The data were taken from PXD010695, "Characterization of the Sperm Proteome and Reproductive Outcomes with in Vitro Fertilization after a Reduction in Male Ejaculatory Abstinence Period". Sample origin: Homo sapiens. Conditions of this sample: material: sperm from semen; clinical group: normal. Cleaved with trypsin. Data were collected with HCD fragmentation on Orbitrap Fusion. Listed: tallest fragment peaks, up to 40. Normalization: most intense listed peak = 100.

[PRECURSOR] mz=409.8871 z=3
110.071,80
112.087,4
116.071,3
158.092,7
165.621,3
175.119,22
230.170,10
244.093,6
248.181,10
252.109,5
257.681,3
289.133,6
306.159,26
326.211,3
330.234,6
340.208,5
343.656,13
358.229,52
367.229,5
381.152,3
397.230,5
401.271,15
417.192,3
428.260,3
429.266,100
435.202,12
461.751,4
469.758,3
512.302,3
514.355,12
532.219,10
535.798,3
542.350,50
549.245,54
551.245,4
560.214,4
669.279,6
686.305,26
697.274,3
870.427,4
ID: [TMT6plex]-QAIHNEMR
Reliability: secure
Runners-up: nothing close
Mods: a TMT 6/10/11-plex tag on the N-terminus
Explained intensity: 92%
Cleavages seen: 7 of 7
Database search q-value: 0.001
Taxon: Homo sapiens
Measured neutral mass: 1226.639 Da
Cleavage: one end was not made by the enzyme
Marked peaks:
m/z 175.12: y1 +R
m/z 306.16: y2 +M
m/z 435.20: y3 +E
m/z 549.25: y4 +N
m/z 686.31: y5 +H
m/z 343.66: y5²⁺
m/z 870.43: y7 +AI
m/z 358.23: b1 +[TMT6plex]-Q
m/z 429.27: b2 +A
m/z 542.35: b3 +I
m/z 340.21: b4²⁺ +H
m/z 397.23: b5²⁺ +N
m/z 461.75: b6²⁺ +E
m/z 158.09: y1-NH3
m/z 289.13: y2-NH3
m/z 417.19: y3-H2O
m/z 532.22: y4-NH3
m/z 669.28: y5-NH3
m/z 330.23: a1
m/z 401.27: a2
m/z 514.36: a3
m/z 244.09: int. NE
m/z 252.11: int. HN
m/z 381.15: int. HNE
m/z 110.07: imm H
m/z 112.09: imm R-NH3
m/z 230.17: whole tag